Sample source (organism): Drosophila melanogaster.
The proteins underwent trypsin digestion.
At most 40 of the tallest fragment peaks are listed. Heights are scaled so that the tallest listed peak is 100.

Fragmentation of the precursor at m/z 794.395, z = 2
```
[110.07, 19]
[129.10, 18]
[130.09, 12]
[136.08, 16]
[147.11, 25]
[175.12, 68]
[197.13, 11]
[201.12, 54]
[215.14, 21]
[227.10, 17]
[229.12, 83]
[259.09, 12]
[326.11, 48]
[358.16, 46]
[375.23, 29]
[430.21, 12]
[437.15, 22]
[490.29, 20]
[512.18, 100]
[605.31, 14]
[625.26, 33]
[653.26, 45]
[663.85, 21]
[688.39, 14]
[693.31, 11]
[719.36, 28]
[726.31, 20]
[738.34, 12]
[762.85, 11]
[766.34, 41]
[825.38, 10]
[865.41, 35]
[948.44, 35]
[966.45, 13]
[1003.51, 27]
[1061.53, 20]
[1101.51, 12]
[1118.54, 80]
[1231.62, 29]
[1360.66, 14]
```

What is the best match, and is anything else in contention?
{"VEELNGNLNDTLEK": "high, 99%"}

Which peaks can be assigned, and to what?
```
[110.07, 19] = unknown
[129.10, 18] = y(1)-H2O
[130.09, 12] = y(1)-NH3
[136.08, 16] = unknown
[147.11, 25] = y(1)
[175.12, 68] = unknown
[197.13, 11] = unknown
[201.12, 54] = a(2)
[215.14, 21] = unknown
[227.10, 17] = unknown
[229.12, 83] = b(2)
[259.09, 12] = unknown
[326.11, 48] = unknown
[358.16, 46] = b(3)
[375.23, 29] = unknown
[430.21, 12] = unknown
[437.15, 22] = unknown
[490.29, 20] = y(4)
[512.18, 100] = unknown
[605.31, 14] = y(5)
[625.26, 33] = unknown
[653.26, 45] = unknown
[663.85, 21] = unknown
[688.39, 14] = unknown
[693.31, 11] = unknown
[719.36, 28] = y(6)
[726.31, 20] = unknown
[738.34, 12] = b(7)-H2O
[762.85, 11] = unknown
[766.34, 41] = unknown
[825.38, 10] = unknown
[865.41, 35] = unknown
[948.44, 35] = unknown
[966.45, 13] = b(9)-NH3
[1003.51, 27] = y(9)
[1061.53, 20] = unknown
[1101.51, 12] = unknown
[1118.54, 80] = unknown
[1231.62, 29] = unknown
[1360.66, 14] = unknown
```

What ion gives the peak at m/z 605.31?
m/z 605.31, ion y(5), the last 5 residues (DTLEK), charge 1+.

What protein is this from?
Huntingtin interacting protein 1 (Hip1, Q8MQJ8), residues 532 to 545.

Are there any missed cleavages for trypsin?
Count: 0.

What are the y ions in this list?
y1, y4, y5, y6 and y9.